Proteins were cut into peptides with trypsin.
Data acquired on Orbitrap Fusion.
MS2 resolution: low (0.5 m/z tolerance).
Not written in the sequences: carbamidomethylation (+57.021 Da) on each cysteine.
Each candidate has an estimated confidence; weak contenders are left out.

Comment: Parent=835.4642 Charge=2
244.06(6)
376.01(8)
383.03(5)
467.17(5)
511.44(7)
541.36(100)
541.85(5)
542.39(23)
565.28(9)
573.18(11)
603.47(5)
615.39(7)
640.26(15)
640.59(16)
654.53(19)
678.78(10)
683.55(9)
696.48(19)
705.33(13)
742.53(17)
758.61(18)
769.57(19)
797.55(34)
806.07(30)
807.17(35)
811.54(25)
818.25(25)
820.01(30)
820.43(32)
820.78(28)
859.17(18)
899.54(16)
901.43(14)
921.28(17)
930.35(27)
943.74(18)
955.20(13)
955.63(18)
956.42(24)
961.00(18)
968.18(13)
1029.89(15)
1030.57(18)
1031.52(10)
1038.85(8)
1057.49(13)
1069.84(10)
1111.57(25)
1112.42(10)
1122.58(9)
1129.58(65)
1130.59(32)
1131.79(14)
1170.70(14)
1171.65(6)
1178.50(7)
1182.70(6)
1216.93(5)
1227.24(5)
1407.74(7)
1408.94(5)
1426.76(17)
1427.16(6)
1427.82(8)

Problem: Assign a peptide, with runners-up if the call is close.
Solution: SVVDVLTGAGMVPSLPK
Confidence: almost certain, 99%

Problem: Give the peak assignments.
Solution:
ion	m/z
y2	244.06
y5	541.36
y6	640.26
b7-H2O	696.48
y15²⁺	742.53
y8-NH3	811.54
y9	899.54
y10	956.42
b11	1030.57
b11+i	1031.52
y11	1057.49
b12-H2O	1111.57
b12-H2O+i	1112.42
b12	1129.58
b12+i	1130.59
y12	1170.70
y12+i	1171.65
b15	1426.76

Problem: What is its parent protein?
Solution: DNA-directed RNA polymerase I subunit 2 (NRPA2, F4I366), residues 541 to 557 (shared; other genes: 1).